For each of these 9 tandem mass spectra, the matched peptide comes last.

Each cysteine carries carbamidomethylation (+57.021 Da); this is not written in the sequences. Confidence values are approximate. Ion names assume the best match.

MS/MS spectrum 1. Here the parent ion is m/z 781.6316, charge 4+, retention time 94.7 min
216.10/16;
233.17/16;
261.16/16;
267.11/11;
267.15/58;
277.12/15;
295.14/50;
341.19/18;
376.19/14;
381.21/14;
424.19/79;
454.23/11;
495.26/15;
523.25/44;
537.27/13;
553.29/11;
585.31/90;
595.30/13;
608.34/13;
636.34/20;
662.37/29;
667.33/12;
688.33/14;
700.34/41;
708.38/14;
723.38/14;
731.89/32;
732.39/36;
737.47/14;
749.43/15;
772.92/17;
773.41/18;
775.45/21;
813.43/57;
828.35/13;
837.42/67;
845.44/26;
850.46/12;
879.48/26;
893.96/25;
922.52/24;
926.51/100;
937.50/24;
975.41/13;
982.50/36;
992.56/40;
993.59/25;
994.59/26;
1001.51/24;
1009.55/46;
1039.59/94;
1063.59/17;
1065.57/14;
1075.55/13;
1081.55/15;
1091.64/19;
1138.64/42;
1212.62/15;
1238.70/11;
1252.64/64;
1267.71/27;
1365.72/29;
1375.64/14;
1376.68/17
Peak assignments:
a2 216.10
y4 595.30
y10++ 688.33
y5 708.38
b9 828.35
y13++ 837.42
y6 845.44
y14++ 893.96
b10 975.41
y7 982.50
y16++ 1001.51
y8 1081.55
y9 1212.62
Sequence: QDGNEAVGGFFSQIGQLYMVHHLWAYR
Est. probability: 0.90
Elemental formula: C143H203N39O39S
Explained intensity: 16%

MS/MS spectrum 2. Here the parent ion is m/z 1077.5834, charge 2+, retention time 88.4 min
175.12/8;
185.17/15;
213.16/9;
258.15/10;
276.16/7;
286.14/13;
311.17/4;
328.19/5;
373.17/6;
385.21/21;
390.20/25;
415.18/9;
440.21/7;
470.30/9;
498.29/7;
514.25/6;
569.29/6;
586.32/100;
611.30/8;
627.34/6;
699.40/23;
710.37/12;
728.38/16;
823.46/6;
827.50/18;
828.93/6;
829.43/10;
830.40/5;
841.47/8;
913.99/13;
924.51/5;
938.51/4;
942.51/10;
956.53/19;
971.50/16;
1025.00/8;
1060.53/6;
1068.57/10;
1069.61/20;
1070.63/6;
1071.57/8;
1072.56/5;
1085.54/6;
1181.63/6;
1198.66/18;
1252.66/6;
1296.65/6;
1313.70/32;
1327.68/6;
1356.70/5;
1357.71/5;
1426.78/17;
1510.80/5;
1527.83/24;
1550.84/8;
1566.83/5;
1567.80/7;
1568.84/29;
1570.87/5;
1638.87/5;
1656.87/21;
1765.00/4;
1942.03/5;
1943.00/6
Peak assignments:
a2 185.17
b2 213.16
y2-H2O 258.15
y2 276.16
internal IDG 286.14
internal PVN 311.17
b3 328.19
y3-NH3 373.17
b4 385.21
y3 390.20
internal DGLE 415.18
internal PVNE 440.21
a5 470.30
b5 498.29
y5-NH3 569.29
y5 586.32
b6 627.34
y6 699.40
b7-H2O 710.37
b7 728.38
b8-H2O 823.46
y7 827.50
y14++ 828.93
b8 841.47
y16++ 913.99
y8 956.53
y17++ 971.50
parent-H2O++ 1068.57
y9 1069.61
b10 1085.54
y10-NH3 1181.63
y10 1198.66
y11-NH3 1296.65
y11 1313.70
b12 1327.68
y12 1426.78
y13-NH3 1510.80
y13 1527.83
b14-H2O 1550.84
b14 1568.84
y14-H2O 1638.87
y14 1656.87
y17 1942.03
Sequence: VIDGLETLDELEKLPVNEK
Est. probability: 0.99
Elemental formula: C95H160N22O34
Explained intensity: 82%

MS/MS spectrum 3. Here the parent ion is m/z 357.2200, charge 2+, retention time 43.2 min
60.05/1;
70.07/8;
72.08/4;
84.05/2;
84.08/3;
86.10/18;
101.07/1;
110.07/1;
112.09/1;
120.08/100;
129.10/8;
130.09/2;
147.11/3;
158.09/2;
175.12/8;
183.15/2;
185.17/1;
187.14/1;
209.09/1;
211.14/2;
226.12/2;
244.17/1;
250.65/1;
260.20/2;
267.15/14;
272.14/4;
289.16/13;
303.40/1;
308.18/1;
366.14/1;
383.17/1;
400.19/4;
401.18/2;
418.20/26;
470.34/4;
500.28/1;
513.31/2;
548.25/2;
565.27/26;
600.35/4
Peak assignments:
Imm-P 70.07
Imm-V 72.08
Imm-L/I 86.10
Imm-R-NH3 112.09
y1-NH3 158.09
y1 175.12
y5 513.31
Sequence: TVGALPR
Est. probability: 0.85
Elemental formula: C31H56N10O9
Explained intensity: 15%

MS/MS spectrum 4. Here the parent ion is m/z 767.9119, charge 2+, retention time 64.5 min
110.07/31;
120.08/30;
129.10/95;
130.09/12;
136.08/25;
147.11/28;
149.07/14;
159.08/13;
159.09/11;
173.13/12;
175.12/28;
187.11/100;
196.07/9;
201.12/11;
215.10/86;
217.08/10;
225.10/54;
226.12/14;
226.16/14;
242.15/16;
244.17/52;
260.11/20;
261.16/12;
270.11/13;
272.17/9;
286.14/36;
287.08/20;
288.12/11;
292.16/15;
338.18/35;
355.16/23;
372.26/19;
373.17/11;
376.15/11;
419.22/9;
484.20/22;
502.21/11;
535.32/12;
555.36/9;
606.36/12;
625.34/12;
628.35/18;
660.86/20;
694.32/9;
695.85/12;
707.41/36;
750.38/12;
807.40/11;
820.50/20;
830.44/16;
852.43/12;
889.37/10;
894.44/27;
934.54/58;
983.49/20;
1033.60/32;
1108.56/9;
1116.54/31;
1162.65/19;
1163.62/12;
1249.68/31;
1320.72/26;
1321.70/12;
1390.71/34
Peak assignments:
y1-H2O 129.10
y1-NH3 130.09
Imm-Y 136.08
y1 147.11
internal AS 159.08
a2 187.11
b2 215.10
internal SE 217.08
y2-H2O 226.16
y2 244.17
internal ASE-H2O 270.11
b3 286.14
internal ASE 288.12
internal YK 292.16
b4-H2O 355.16
y3 372.26
b4 373.17
b5-H2O 484.20
b5 502.21
y4 535.32
y5 606.36
y11++ 625.34
y12++ 660.86
y6 707.41
y7 820.50
y8 934.54
y9 1033.60
y10 1162.65
y11 1249.68
y12 1320.72
Sequence: DVASEVNLTAYKPK
Est. probability: 0.99
Elemental formula: C68H111N17O23
Explained intensity: 59%

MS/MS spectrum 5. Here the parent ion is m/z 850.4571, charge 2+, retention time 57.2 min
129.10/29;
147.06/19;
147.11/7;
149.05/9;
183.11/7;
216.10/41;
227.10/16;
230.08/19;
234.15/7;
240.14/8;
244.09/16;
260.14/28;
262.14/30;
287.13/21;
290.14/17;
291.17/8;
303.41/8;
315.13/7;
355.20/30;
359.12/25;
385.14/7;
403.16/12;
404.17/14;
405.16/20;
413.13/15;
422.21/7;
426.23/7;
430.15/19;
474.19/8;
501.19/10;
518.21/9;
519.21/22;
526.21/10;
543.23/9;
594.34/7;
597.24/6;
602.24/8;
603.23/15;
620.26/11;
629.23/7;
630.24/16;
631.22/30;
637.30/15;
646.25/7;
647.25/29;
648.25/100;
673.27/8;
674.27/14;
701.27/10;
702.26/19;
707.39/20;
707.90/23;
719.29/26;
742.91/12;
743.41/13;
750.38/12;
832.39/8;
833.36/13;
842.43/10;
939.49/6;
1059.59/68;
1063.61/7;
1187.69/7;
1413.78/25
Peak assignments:
y1-H2O 129.10
y1 147.11
b2 216.10
y2 234.15
b3 287.13
y3 291.17
internal PEK 355.20
y4 422.21
b8++ 426.23
y11++ 594.34
y6 637.30
y13++ 707.39
y13++ isotope 707.90
y14++ 742.91
y14++ isotope 743.41
y7 750.38
y10 1059.59
b10 1063.61
y11 1187.69
y13 1413.78
Sequence: SQAPEKPLVISQMGSK
Est. probability: 0.99
Elemental formula: C73H126N20O24S
Explained intensity: 34%

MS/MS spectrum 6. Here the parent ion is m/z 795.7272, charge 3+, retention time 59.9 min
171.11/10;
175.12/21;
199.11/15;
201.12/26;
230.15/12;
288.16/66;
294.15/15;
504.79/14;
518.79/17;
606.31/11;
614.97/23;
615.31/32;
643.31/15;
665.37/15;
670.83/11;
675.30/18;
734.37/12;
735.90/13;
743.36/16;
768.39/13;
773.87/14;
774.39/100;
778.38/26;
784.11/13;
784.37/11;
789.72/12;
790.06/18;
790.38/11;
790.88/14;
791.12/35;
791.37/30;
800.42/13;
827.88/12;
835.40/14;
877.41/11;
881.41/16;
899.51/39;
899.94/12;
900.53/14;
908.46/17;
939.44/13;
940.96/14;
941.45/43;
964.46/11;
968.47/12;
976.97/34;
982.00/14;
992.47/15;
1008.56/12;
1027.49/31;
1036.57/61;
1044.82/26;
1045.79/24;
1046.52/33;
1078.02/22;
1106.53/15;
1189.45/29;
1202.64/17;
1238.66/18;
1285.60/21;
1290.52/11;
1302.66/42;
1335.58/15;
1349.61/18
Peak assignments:
y2-CH4SO 230.15
y2 294.15
b10++ 518.79
y11-CH4SO++ 643.31
y11++ 675.30
b14++ 735.90
parent-CH4SO+++ 774.39
parent-H2O+++ 789.72
b15++ 800.42
b9 899.51
b17-NH3++ 899.94
b17++ 908.46
y8-CH4SO 964.46
b18++ 982.00
b10 1036.57
b19++ 1046.52
y20-NH3++ 1106.53
b12-H2O 1202.64
y11-CH4SO 1285.60
y11 1349.61
Sequence: RPVGIGVYGHPSHLESEFEM(+15.99)K
Est. probability: 0.90
Elemental formula: C106H161N29O32S
Explained intensity: 35%

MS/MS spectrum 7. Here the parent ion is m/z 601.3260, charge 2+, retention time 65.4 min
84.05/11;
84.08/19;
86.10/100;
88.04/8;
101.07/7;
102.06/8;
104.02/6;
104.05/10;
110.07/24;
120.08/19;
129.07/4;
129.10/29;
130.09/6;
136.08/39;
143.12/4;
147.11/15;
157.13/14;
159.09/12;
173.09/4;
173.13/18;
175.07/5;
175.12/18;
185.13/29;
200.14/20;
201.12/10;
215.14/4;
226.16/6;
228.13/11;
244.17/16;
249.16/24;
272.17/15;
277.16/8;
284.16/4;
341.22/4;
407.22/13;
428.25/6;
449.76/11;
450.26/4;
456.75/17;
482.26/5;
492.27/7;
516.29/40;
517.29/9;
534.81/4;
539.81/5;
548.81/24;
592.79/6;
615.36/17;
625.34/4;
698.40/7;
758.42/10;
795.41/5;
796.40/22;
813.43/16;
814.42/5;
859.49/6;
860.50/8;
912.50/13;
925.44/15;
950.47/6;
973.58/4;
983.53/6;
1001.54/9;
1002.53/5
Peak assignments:
Imm-Q-NH3 84.05
Imm-L/I 86.10
Imm-D 88.04
Imm-Q 101.07
a2 173.13
y1 175.12
b2 201.12
internal VQL 341.22
internal SVQL 428.25
y9-H2O++ 492.27
y10-H2O++ 548.81
y6 758.42
b9 912.50
y9-H2O 983.53
y9 1001.54
Sequence: SLGSVQLINDR
Est. probability: 0.90
Elemental formula: C50H88N16O18
Explained intensity: 30%

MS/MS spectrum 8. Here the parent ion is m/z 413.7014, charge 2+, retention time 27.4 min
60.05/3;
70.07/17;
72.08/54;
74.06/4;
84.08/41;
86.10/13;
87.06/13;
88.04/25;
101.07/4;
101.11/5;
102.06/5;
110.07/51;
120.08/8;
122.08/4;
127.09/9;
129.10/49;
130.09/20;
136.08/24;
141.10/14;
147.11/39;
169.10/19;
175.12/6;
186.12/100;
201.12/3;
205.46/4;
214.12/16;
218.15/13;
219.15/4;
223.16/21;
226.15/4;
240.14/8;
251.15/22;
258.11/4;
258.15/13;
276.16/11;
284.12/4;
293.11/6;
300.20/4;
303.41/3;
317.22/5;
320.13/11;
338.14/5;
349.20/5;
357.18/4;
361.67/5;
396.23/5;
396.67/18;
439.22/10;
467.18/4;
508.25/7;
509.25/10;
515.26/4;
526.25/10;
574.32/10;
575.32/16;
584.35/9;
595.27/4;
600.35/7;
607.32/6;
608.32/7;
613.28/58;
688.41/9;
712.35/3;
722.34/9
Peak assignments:
Imm-S 60.05
Imm-V 72.08
Imm-K-NH3 84.08
a1 87.06
Imm-K 101.11
Imm-E 102.06
y1-H2O 129.10
y1-NH3 130.09
Imm-Y 136.08
y1 147.11
a2 186.12
b2 214.12
y2-H2O 258.15
y2 276.16
b3-NH3 284.12
internal YE 293.11
internal SSY-H2O 320.13
internal SSY 338.14
y3 439.22
internal SSYE 467.18
y4 526.25
y5-H2O 595.27
y5 613.28
y6 712.35
Sequence: NVSSYEK
Est. probability: 0.99
Elemental formula: C35H55N9O14
Explained intensity: 56%

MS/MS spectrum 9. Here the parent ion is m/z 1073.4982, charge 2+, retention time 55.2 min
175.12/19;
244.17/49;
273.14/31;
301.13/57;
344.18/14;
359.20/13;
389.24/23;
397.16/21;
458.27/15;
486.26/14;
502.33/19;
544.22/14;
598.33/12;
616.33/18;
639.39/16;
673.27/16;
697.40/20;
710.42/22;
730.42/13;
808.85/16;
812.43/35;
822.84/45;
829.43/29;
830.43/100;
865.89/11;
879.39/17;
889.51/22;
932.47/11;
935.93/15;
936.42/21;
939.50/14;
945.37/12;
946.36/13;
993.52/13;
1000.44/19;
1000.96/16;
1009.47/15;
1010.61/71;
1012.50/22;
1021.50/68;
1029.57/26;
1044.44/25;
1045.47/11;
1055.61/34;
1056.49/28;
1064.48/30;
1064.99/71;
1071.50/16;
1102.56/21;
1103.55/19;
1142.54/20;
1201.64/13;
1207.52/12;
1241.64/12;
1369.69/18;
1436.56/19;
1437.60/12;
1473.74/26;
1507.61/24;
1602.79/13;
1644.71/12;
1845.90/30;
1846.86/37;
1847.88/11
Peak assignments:
a2 273.14
b2 301.13
y3 389.24
b3-H2O 397.16
y4 502.33
b4 544.22
y5 639.39
b5 673.27
y6 710.42
b14++ 822.84
b15++ 879.39
b16++ 935.93
y8 939.50
b8 945.37
b17++ 1000.44
b9 1044.44
parent-H2O++ 1064.48
parent-NH3++ 1064.99
y9 1102.56
y10 1201.64
b10 1207.52
b12 1436.56
y13 1473.74
b13 1507.61
y14 1602.79
b14 1644.71
y16 1845.90
Sequence: HYNEEGSQVYNDAHILEK
Est. probability: 0.99
Elemental formula: C93H136N26O33
Explained intensity: 42%

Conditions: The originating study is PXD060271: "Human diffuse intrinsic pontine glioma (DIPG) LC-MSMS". The biological material was derived from Homo sapiens. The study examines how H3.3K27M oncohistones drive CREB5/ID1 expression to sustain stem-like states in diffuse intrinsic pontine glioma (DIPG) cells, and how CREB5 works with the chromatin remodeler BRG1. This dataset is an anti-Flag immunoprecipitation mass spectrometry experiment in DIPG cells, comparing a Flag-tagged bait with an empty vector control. Conditions of this sample: material: cells; extract: anti-Flag immunoprecipitation. For digestion, trypsin was used. Tandem mass spectra were obtained on Q Exactive HF by means of HCD fragmentation.